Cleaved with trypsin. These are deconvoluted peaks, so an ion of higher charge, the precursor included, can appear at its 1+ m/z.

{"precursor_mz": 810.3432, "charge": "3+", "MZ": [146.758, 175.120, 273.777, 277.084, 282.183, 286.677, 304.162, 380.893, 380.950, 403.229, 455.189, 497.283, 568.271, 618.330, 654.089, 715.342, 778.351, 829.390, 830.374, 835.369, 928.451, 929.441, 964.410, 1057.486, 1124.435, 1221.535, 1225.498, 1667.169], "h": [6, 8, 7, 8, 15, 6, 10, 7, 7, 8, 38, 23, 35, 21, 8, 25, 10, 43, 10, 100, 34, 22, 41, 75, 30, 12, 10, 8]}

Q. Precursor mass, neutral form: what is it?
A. Using (m/z − 1.00728) × 3, the mass is 2428.008 Da.

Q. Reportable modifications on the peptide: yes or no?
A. Yes, it has acetylation on the N-terminus, oxidation on M10, carbamidomethylation on C12 and carbamidomethylation on C15.

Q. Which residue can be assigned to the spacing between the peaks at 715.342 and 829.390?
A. A gap of 114.048 fits asparagine (N), residue mass 114.043.

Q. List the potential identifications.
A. [Acetyl]-SSTHIFNVEM[Oxidation]TC[Carbamidomethyl]EGC[Carbamidomethyl]SGAVER (secure, 99%)

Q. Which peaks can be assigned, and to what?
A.
y8	835.369
b9	1057.486
b7	829.390
y9	964.410
b4	455.189
b5	568.271
b8	928.451
y10	1124.435
b6	715.342
y6	618.330
y11	1225.498
y7	778.351
y2	304.162
int. EM[Oxidation]	277.084
y3	403.229
y1	175.120